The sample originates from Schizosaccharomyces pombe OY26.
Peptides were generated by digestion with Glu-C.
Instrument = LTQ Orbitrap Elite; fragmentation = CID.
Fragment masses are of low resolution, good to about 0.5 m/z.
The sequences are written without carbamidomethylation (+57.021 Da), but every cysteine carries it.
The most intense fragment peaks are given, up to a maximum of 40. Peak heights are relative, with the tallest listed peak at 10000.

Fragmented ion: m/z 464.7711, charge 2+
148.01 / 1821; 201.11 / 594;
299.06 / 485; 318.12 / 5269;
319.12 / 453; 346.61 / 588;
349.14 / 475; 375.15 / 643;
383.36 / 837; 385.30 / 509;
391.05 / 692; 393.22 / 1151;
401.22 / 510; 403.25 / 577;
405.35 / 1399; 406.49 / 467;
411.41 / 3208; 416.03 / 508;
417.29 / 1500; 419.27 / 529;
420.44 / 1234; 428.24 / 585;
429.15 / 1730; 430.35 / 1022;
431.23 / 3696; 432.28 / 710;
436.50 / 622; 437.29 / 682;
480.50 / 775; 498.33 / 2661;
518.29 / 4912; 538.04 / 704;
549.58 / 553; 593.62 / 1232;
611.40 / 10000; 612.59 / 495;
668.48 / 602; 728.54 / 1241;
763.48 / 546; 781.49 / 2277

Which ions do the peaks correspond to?
148.01	y1
201.11	b2
318.12	y3
393.22	b4-H2O
411.41	b4
431.23	y4
432.28	y4 iso1
498.33	b5
518.29	y5
611.40	b6
612.59	b6 iso1
668.48	b7
728.54	y7
763.48	b8-H2O
781.49	b8

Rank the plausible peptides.
VTPLSLGIE [high]

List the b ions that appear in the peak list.
b2, b4, b5, b6, b7 and b8.